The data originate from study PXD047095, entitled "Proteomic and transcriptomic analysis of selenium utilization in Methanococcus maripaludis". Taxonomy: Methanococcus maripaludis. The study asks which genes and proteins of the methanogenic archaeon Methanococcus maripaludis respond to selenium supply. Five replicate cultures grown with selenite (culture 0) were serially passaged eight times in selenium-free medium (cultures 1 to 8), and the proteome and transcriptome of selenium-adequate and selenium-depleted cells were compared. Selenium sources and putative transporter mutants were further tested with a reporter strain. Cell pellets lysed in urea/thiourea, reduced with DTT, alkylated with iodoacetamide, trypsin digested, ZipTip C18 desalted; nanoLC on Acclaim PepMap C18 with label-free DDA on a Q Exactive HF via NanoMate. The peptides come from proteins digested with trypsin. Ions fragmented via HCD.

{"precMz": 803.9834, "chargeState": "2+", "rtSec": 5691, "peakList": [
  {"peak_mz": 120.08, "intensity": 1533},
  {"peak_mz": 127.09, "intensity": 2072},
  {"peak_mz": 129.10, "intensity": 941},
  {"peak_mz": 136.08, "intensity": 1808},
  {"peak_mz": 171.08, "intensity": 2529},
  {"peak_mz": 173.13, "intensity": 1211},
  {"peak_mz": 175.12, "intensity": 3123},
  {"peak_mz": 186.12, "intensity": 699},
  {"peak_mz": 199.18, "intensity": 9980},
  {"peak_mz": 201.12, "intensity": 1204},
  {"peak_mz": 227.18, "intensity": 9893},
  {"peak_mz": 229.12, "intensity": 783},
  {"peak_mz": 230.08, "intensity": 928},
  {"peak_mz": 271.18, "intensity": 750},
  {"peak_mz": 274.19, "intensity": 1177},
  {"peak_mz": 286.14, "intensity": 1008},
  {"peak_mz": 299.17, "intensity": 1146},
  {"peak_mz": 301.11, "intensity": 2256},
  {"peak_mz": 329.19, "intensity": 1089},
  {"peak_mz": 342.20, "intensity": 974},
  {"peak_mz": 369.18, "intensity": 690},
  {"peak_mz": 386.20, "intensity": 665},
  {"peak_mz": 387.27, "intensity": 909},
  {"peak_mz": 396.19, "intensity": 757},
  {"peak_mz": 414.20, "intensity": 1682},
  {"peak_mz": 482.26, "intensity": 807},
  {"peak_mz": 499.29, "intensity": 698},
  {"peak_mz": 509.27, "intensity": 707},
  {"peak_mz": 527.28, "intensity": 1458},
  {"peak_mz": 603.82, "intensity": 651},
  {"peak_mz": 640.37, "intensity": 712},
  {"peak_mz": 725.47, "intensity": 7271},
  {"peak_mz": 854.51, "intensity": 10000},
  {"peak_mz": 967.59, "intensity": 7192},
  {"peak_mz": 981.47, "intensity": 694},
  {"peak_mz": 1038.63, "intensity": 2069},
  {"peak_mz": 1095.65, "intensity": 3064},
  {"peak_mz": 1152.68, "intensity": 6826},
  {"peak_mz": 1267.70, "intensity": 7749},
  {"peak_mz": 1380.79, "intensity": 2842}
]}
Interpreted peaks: -
Peptide matches: unidentified
Precursor neutral mass: 1605.952 Da